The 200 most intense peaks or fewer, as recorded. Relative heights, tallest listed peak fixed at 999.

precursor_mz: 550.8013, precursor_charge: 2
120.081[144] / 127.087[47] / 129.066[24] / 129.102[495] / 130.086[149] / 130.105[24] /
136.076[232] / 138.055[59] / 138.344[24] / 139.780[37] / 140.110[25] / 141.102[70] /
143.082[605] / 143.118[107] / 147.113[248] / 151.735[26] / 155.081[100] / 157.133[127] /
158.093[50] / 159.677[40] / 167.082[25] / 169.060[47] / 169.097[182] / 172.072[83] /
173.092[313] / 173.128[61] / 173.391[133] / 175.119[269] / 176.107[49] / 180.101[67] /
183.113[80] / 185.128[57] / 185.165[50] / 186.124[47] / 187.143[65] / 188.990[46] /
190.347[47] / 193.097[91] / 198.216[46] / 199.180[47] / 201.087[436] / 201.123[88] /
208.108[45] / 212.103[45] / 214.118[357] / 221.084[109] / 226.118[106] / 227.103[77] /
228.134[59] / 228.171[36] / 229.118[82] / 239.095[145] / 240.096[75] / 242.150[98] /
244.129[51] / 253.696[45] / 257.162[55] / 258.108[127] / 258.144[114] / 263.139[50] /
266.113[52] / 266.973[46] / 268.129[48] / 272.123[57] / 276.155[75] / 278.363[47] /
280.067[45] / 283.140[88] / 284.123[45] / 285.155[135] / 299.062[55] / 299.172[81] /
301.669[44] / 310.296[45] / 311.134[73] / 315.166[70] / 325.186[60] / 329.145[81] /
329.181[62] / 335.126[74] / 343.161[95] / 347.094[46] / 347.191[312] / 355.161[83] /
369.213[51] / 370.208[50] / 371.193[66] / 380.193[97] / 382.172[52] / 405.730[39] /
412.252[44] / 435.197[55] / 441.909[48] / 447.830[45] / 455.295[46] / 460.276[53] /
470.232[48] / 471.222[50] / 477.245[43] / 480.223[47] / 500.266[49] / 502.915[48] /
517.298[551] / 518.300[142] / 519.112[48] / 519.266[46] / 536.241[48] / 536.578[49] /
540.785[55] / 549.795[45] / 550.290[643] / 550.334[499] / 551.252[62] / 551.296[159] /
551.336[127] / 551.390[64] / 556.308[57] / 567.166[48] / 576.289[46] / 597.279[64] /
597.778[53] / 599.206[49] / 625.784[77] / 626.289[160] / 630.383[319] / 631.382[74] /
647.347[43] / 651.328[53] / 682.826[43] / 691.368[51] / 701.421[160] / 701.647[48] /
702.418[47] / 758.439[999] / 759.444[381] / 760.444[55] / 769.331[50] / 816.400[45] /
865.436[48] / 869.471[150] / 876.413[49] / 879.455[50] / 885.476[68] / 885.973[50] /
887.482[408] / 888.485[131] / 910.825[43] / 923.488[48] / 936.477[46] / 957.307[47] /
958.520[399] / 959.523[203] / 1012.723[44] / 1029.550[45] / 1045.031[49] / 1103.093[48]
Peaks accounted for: y1 147.113; y2 276.155; y3 347.191; y4 460.276; y5 517.298; y6 630.383; y7 701.421; y8 758.439; y9 887.482; y10 958.520; y11 1029.550; b2 143.082; b3 214.118; b4 343.161; b6 471.222; y1-H2O 129.102; y1-NH3 130.086; y2-H2O 258.144; y3-H2O 329.181; y9-H2O 869.471; b5-H2O 382.172; b11-H2O 936.477; a3 186.124; a4 315.166; internal GA 129.066; internal AI-CO 157.133; internal AE-CO 173.092; internal AI 185.128; internal AE 201.087; internal AEG-H2O 240.096; internal GAI 242.150; internal AEG 258.108; internal AAE 272.123; internal GAIG 299.172; internal AAEG 329.145; internal EGAI 371.193; y1-H2O iso1 130.105; y5 iso1 518.300; y6 iso1 631.382; y7 iso1 702.418; y8 iso1 759.444; y8 iso2 760.444; y9 iso1 888.485; y10 iso1 959.523
Assignment: AAAEGAIGIAEK [99%]
Molecular formula: C47H81N13O17
Calculated mass: 1099.5873 Da
Intensity explained: 50%
Cleavages seen: 11 of 11
Neutral mass: 1099.588 Da
Specificity: one end was not made by the enzyme
Residues whose order the peaks leave open: none

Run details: Recorded for this sample: organism: human gut microbiota; material: fecal microbes (stool). Proteolysis was carried out with trypsin. The instrument was Orbitrap Fusion, and the fragmentation method was HCD.